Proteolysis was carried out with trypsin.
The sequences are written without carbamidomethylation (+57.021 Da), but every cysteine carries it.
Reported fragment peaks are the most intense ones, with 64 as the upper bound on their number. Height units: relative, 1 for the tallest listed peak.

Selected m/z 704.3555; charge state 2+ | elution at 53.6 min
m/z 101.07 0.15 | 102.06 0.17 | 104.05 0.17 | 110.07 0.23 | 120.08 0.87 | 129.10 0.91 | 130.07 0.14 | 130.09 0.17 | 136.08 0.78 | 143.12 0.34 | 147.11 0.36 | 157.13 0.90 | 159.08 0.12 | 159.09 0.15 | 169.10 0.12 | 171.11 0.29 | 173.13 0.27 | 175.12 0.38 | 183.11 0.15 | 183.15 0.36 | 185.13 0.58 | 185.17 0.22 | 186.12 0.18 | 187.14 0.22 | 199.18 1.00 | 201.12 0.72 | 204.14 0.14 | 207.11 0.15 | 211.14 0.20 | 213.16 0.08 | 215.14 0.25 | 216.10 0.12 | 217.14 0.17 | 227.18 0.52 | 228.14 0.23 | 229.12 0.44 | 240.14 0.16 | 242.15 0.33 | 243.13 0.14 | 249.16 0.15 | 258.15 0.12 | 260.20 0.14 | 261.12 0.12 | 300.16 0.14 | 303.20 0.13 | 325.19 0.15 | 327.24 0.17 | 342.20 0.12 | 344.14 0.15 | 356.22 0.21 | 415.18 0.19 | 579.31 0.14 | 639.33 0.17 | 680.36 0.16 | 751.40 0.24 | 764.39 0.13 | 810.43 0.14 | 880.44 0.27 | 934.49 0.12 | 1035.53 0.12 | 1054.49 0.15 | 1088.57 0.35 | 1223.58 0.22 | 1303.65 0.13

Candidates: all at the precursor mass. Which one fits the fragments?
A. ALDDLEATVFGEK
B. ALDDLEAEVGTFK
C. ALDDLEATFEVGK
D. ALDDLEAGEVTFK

Selected: C, ALDDLEATFEVGK.

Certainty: very high
Fragment assignments: y1 = 147.11; y2 = 204.14; y3 = 303.20; y5 = 579.31; y6 = 680.36; y7 = 751.40; y8 = 880.44; y11 = 1223.58; b2 = 185.13; b3 = 300.16; b4 = 415.18; y1-H2O = 129.10; y1-NH3 = 130.09; y2-H2O = 186.12; a2 = 157.13; internal LDD = 344.14; imm(E) = 102.06; imm(F) = 120.08